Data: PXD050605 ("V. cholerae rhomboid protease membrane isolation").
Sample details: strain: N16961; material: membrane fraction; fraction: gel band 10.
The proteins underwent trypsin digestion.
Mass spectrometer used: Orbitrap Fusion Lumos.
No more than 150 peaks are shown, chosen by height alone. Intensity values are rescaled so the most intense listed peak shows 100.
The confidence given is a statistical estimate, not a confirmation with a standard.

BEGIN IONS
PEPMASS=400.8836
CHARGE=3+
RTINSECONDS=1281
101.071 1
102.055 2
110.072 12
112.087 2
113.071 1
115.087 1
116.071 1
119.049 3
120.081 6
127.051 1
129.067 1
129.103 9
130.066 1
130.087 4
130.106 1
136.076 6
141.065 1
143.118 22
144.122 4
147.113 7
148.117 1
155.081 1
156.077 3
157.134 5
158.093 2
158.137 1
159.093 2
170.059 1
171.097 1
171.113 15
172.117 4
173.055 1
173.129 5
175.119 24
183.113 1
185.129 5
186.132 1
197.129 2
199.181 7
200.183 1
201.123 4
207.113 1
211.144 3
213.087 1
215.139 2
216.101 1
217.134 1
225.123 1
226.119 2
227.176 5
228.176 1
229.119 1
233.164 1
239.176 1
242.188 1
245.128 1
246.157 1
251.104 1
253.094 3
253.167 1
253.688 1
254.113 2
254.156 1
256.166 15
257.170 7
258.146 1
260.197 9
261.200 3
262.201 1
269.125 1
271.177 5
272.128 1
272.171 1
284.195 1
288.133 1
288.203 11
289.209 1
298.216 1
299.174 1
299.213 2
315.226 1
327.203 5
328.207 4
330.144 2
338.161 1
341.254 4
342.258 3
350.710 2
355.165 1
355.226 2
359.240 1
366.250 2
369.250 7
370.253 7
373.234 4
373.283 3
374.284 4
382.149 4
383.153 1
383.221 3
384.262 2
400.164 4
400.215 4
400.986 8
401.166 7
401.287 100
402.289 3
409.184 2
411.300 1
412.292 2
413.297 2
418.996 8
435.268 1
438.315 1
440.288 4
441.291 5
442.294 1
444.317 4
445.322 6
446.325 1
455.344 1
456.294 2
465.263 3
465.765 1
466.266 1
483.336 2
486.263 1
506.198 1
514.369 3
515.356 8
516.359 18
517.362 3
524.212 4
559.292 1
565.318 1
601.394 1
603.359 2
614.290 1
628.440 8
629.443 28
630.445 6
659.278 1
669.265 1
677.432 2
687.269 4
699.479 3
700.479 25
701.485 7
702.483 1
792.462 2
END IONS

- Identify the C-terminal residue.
  Arginine (R)

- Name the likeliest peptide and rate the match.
  N[+0.9840]GVHDYLLIR, probability 98%

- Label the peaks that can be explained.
  175.119 y_1 | 288.203 y_2 | 514.369 y_4 | 677.432 y_5 | 792.462 y_6 | 465.263 y_7++ | 173.055 b_2 | 272.128 b_3 | 409.184 b_4 | 524.212 b_5 | 687.269 b_6 | 158.093 y_1-NH3 | 271.177 y_2-NH3 | 384.262 y_3-NH3 | 254.113 b_3-H2O | 506.198 b_5-H2O | 669.265 b_6-H2O | 659.278 a_6 | 110.072 imm(H) | 112.087 imm(R-NH3) | 136.076 imm(Y) | 289.209 y_2 iso1 | 465.765 y_7++ iso1 | 466.266 y_7++ iso2

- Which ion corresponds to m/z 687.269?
  It is b_6 at m/z 687.269: the first 6 residues (NGVHDY), charge 1+.

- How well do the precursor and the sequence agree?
  The error is -0.7 ppm, given a calculated m/z of 400.8839.

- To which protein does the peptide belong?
  Succinate dehydrogenase hydrophobic membrane anchor subunit (VC_2090, Q9KQB0), residues 11 to 20.

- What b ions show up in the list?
  b2, b3, b4, b5 and b6.